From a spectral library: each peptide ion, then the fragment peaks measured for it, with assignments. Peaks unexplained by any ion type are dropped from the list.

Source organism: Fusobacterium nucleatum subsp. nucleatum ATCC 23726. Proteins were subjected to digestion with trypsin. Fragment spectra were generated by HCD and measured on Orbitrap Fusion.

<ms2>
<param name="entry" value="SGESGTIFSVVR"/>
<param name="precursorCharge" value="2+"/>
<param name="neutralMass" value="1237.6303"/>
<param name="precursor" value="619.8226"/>
<MZ>117.065 120.080 145.060 159.113 175.118 187.071 187.107 197.128 199.071 215.139 217.084 246.108 256.092 257.160 261.160 274.104 274.189 460.288 607.358 720.441 821.490 860.506 878.511 947.532 965.544</MZ>
<h>12 15 44 8 25 18 12 10 8 6 11 11 10 6 8 39 9 35 100 51 35 9 66 16 78</h>
<ion>"a2" "immonium F" "b2" "internal SV-28" "y1" "internal GE" "internal SV" "internal TI-18" "internal ES-18" "internal TI" "internal ES" "a3" "b3-18" "y2-17" "internal IF" "b3" "y2" "y4" "y5" "y6" "y7" "y8-18" "y8" "y9-18" "y9"</ion>
</ms2>
P(correct): 99%